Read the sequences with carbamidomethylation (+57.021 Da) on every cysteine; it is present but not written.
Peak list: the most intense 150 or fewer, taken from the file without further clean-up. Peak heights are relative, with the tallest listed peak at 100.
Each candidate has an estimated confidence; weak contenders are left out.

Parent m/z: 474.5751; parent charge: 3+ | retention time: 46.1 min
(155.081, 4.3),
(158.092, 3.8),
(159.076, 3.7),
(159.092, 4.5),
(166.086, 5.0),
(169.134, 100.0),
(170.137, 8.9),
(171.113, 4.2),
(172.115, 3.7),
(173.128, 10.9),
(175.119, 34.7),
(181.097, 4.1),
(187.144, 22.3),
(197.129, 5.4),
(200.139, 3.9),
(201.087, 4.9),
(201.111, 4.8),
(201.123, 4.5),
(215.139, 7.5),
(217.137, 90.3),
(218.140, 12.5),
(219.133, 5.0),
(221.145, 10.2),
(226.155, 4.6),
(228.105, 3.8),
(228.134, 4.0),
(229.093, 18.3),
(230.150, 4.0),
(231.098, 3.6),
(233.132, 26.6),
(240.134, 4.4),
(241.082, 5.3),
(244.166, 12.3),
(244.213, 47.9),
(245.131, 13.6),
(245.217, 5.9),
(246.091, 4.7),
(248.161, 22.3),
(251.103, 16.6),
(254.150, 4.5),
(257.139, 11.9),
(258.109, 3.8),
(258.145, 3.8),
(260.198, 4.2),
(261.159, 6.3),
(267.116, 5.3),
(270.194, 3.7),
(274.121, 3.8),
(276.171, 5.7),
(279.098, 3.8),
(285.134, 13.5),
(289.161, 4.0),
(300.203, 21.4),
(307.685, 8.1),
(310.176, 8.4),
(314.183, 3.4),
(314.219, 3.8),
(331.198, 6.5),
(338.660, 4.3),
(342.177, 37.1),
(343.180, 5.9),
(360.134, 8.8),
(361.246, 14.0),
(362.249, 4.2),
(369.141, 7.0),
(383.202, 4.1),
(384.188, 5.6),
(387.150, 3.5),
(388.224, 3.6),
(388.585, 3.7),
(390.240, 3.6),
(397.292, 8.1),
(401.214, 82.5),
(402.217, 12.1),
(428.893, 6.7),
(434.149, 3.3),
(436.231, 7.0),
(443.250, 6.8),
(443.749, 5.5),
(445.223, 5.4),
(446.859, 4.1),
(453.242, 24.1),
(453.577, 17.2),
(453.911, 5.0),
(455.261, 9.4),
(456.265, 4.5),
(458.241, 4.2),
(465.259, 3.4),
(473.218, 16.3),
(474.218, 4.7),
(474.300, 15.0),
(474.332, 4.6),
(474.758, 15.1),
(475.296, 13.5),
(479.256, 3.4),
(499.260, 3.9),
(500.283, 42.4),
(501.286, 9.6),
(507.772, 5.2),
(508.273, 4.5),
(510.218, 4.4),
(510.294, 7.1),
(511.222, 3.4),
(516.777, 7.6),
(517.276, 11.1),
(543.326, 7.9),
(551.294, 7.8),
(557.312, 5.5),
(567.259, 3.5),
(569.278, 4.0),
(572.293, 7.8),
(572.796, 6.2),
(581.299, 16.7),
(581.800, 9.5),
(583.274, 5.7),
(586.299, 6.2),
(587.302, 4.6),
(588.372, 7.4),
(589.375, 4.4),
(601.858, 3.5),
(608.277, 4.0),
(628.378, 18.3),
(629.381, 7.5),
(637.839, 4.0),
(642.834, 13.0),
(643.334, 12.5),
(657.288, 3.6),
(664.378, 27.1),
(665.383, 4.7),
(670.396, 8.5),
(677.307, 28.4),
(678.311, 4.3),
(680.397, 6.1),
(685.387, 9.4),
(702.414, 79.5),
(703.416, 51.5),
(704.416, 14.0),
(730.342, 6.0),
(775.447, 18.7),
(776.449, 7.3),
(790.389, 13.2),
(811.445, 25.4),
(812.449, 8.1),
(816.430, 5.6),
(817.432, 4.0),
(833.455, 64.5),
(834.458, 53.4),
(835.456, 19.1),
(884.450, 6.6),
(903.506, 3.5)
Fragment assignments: 175.12 (y(1) +R) | 401.21 (y(3) +PE) | 201.11 (y(3)(2+)) | 500.28 (y(4) +V) | 628.38 (y(5) +K) | 775.45 (y(6) +F) | 388.22 (y(6)(2+)) | 903.51 (y(7) +Q) | 516.78 (y(8)(2+) +E) | 581.30 (y(9)(2+) +E) | 637.84 (y(10)(2+) +I) | 158.09 (y(1)-NH3) | 383.20 (y(3)-H2O) | 384.19 (y(3)-NH3) | 443.25 (y(7)-H2O(2+)) | 507.77 (y(8)-H2O(2+)) | 572.29 (y(9)-H2O(2+)) | 197.13 (b(2)-CH4SO) | 583.27 (b(5)-CH4SO) | 730.34 (b(6)-CH4SO) | 233.13 (a(2)) | 453.24 (p-CH4SO(3+)) | 369.14 (int(EEQ-H2O)) | 387.15 (int(EEQ)) | 402.22 (y(3) iso1) | 443.75 (y(7)-H2O(2+) iso1) | 453.58 (p-CH4SO(3+) iso1) | 453.91 (p-CH4SO(3+) iso2) | 501.29 (y(4) iso1) | 508.27 (y(8)-H2O(2+) iso1) | 572.80 (y(9)-H2O(2+) iso1) | 581.80 (y(9)(2+) iso1) | 629.38 (y(5) iso1) | 776.45 (y(6) iso1)
Call: M(+15.99)IEEQFKVPER - 99%
Calculated monoisotopic mass: 1420.7021 Da; Error: +1.0 ppm; Protein: Diaphanous protein, homolog 1, putative (EHI_118260, C4LZ08); Residues: 780-790; Observed mass: 1420.703 Da; Order taken from the database: P9-E10
Probable co-eluting peptide: IMNNLITK/2 at m/z 473.77, with 245.13 (b(2)) | 248.16 (y(2)) | 361.25 (y(3)) | 473.22 (b(4)) | 474.33 (y(4)) | 586.30 (b(5)) | 588.37 (y(5)) | 702.41 (y(6)) | 833.46 (y(7))

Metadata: The sample comes from Entamoeba histolytica HM-1:IMSS. Recorded for this sample: strain: HM-1:IMSS; material: trophozoites; genotype: empty vector (pEhEx-HA mock); treatment: DSP crosslinking; medium: BIS medium; extract: anti-HA co-immunoprecipitation eluate. Digestion protease: trypsin. Instrument = Orbitrap Fusion Lumos.